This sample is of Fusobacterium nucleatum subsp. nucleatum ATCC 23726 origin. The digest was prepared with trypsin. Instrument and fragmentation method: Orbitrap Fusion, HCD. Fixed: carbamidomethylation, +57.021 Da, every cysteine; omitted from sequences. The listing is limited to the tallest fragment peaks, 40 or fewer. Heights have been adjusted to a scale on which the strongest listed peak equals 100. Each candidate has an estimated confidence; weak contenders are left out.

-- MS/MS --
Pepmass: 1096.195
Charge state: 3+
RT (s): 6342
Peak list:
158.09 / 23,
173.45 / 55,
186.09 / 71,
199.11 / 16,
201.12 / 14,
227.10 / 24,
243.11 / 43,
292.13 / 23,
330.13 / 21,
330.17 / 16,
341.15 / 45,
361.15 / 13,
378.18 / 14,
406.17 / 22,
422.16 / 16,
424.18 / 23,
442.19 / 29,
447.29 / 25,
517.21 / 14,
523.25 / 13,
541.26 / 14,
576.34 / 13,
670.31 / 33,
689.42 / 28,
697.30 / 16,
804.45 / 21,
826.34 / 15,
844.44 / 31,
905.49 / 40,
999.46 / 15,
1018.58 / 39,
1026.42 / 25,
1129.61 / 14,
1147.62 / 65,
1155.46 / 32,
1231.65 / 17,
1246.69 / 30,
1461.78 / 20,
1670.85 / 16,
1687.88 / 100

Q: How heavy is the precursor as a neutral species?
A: 3285.563 Da, where the mass equals 3 times (m/z − 1.00728).

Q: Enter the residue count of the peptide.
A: 29 residues long.

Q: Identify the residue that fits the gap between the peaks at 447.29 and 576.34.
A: The separation is 129.05, consistent with glutamate (E) at residue mass 129.04.

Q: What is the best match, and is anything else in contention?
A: NAGYQYEEAEISMIPENTVEITDLETAKK
Probability: 99%

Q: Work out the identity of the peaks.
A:
1687.88: y15
186.09: b2
1147.62: y10
341.15: PEN internal
243.11: b3
905.49: y8
1018.58: y9
670.31: PENTVE internal
1155.46: b10
844.44: y15++
1246.69: y11
442.19: PENT internal
689.42: y6
447.29: y4
1026.42: b9
227.10: PE internal
158.09: a2
292.13: YQ internal
406.17: b4
330.13: EEA internal
804.45: y7
1461.78: y13
422.16: YEE internal
697.30: b6
199.11: PE-CO internal
330.17: EIS internal
1670.85: y15-NH3
826.34: b7
1129.61: y10-H2O
201.12: IS internal
541.26: PENTV internal
517.21: b5-NH3
378.18: a4
576.34: y5

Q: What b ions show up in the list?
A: b2, b3, b4, b6, b7, b9 and b10.